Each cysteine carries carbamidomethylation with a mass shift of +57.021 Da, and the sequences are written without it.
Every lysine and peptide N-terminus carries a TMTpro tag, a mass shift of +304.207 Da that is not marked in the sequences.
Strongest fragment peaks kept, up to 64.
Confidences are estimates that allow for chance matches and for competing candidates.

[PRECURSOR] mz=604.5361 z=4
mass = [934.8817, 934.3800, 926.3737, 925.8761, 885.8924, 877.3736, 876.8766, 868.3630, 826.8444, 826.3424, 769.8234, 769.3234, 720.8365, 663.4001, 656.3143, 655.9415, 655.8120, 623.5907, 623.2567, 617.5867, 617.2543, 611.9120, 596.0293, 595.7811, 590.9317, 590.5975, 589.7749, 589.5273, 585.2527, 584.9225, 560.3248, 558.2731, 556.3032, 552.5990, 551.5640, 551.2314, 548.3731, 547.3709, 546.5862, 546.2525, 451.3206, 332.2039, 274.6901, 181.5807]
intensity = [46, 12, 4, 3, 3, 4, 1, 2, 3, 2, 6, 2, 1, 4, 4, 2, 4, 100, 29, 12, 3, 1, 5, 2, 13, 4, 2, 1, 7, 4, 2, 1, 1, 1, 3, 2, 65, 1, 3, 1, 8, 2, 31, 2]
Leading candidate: RDRS[+79.9663]ENS[+79.9663]VENTDPK
Probability correct: 90%
Formula: C80[13C]14H159N25[15N]4O40P2
Intensity explained: 44%
Backbone bonds with an ion: 5 of 13
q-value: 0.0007
Source protein: Nucleosome assembly protein (PF3D7_0919000, Q8I2W3)
Fragment ions:
* 451.3206 = y1+ +K
* 548.3731 = y2+ +P
* 274.6901 = y2++
* 663.4001 = y3+ +D
* 332.2039 = y3++
* 769.3234 = b9++
* 826.3424 = b10++ +N
* 551.2314 = b10+++
* 934.3800 = b12++ +TD
* 623.2567 = b12+++
* 655.8120 = b8-H3PO4++
* 868.3630 = b11-NH3++
* 925.8761 = b12-NH3++
* 551.5640 = b10+++ M+1
* 656.3143 = b8-H3PO4++ M+1
* 926.3737 = b12-NH3++ M+1

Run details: Species sampled: Plasmodium falciparum 3D7. The sample: strain: 3D7; material: schizonts; treatment: compound 2 for 2 h then washout for 15 min; extract: phosphopeptides (SMOAC TiO2 and Fe-NTA), high pH reversed-phase fraction; tmt mix: PKG-GFP control, pkg T695A and pkg T695E lines (rapamycin treated), 3 biological x 2 technical replicates; fraction: 4. The digestion used trypsin. Data were collected with CID fragmentation on Orbitrap Eclipse.